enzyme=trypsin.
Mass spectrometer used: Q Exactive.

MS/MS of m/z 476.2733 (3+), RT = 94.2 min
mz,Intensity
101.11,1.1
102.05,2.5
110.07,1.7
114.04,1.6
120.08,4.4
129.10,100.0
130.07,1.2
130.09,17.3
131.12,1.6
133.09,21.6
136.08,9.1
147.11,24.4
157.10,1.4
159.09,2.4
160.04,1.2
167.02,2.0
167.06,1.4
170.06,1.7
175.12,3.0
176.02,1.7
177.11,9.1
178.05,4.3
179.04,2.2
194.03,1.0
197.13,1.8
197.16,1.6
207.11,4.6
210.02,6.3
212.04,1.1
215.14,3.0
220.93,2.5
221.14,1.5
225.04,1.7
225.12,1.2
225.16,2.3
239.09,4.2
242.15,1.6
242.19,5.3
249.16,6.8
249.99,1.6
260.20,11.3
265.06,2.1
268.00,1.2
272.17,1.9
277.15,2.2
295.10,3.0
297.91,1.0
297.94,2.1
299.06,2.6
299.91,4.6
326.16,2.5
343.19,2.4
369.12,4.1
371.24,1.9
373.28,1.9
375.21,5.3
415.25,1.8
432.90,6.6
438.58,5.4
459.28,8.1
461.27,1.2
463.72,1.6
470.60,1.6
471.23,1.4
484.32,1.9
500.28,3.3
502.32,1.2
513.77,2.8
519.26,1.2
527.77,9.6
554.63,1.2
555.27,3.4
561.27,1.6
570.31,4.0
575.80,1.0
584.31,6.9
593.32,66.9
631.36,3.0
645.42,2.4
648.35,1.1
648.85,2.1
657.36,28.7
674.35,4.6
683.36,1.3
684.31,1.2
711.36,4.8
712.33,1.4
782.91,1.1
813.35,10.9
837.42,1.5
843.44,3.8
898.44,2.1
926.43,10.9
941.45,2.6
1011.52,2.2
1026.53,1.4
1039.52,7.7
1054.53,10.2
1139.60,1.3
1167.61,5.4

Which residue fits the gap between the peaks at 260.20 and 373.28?
Peak-to-peak difference 113.08; matches leucine or isoleucine (L/I), residue mass 113.08.

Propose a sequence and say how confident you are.
LKWRPDEEILK
Conf.: 0.99

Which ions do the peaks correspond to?
101.11 = Imm-K, 102.05 = Imm-E, 129.10 = y1-H2O+, 130.09 = y1-NH3+, 147.11 = y1+, 159.09 = Imm-W, 225.16 = b2-NH3+, 242.19 = b2+, 260.20 = y2+, 373.28 = y3+, 438.58 = y10+++, 470.60 = parent-NH3+++, 500.28 = y8++, 502.32 = y4+, 527.77 = b8++, 555.27 = int(WRPD), 584.31 = b9++, 593.32 = y9++, 631.36 = y5+, 648.35 = y10-H2O++, 648.85 = y10-NH3++, 657.36 = y10++, 843.44 = y7+, 1054.53 = b8+, 1167.61 = b9+